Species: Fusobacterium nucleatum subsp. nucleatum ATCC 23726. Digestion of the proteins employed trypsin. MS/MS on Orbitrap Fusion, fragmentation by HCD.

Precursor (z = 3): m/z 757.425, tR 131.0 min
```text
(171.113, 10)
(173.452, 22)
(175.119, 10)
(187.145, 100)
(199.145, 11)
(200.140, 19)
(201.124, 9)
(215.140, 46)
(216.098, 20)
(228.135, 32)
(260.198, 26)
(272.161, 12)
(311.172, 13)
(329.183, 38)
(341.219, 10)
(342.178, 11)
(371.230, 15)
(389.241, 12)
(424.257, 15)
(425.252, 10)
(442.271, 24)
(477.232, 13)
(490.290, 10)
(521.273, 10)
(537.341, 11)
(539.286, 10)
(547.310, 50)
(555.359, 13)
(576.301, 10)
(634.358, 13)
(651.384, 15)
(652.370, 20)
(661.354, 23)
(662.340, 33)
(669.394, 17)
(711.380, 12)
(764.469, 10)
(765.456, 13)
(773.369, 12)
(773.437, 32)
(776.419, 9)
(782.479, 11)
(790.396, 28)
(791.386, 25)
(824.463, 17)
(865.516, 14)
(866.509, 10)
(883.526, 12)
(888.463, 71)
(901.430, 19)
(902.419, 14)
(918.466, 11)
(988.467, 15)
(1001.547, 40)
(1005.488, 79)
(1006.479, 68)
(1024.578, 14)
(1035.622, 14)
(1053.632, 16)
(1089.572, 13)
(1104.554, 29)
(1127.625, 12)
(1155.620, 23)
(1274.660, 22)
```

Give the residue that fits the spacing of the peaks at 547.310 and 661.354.
Difference 114.044, in line with asparagine (N) (residue mass 114.043).

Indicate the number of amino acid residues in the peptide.
Residue count: 22.

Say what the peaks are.
a(2) (187.145), y(9) (1005.488), y(5) (547.310), b(2) (215.140), b(3) (329.183), int(LN) (228.135), y(10) (1104.554), y(7) (790.396), y(2) (260.198), b(4) (442.271), y(6) (661.354), y(12) (1274.660), b(7)-NH3 (652.370), int(SQ) (216.098), y(8)-NH3 (901.430), int(LN-CO) (200.140), b(7) (669.394), b(11) (1053.632), b(7)-H2O (651.384), b(4)-H2O (424.257), y(3)-H2O (371.230), y(9)-NH3 (988.467), b(11)-H2O (1035.622), b(9)-H2O (865.516), b(8)-NH3 (765.456), b(3)-H2O (311.172), y(3) (389.241), int(TLG) (272.161), y(7)-NH3 (773.369), b(9) (883.526), b(8) (782.479), int(NLGG) (342.178), int(LG) (171.113), b(9)-NH3 (866.509), y(4) (490.290), b(6)-NH3 (539.286), b(8)-H2O (764.469), int(LNL) (341.219)

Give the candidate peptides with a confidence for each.
TLNLGGILTLGLVSQENGTELK [secure]

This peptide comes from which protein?
Fusobacterium outer membrane protein family (HMPREF0397_1154, D5RD69), residues 236 to 257.